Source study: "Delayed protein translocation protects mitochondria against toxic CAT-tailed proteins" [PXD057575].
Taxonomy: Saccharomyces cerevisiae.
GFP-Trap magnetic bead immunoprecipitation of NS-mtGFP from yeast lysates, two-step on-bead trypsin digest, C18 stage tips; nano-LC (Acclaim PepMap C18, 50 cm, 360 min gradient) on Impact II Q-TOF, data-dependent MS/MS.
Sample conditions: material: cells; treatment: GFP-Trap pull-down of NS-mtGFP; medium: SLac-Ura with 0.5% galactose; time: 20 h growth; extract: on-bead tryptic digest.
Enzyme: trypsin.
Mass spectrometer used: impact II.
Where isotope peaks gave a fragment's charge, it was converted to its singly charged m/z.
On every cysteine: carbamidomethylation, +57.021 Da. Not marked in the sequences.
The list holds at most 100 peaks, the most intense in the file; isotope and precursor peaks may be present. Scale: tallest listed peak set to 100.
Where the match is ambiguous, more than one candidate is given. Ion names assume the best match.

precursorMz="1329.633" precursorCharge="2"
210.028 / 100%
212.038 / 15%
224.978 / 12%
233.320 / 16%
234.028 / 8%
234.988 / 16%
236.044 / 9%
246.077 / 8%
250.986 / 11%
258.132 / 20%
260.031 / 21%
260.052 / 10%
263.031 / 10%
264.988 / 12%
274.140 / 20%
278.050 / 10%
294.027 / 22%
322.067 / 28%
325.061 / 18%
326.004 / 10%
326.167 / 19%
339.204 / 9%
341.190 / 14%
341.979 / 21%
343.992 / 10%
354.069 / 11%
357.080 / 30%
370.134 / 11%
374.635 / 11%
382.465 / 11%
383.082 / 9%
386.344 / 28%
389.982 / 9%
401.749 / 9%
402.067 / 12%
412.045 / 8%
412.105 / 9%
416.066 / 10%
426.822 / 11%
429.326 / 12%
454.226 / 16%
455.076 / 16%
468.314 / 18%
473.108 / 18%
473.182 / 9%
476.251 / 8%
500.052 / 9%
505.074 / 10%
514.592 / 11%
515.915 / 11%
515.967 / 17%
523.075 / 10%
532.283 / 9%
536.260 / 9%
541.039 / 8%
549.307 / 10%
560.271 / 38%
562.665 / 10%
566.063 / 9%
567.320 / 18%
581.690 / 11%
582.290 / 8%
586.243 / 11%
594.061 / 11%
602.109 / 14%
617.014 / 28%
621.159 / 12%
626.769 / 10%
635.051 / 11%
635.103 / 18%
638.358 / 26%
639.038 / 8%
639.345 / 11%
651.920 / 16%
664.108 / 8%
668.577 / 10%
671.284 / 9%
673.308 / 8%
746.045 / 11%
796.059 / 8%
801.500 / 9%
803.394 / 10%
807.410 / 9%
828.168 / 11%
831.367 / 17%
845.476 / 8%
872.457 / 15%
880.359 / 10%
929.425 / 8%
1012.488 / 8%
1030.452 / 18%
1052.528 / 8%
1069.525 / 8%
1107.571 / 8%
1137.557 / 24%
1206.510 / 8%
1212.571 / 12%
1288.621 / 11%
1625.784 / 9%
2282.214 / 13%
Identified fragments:
560.271 → b5
872.457 → b8
929.425 → y16(2+)
1137.557 → y10
1212.571 → y21(2+)
Best hit: AYPDLQIAYLDEEPPLNEGEEPR (prob. 0.60)
Observed mass: 2657.251 Da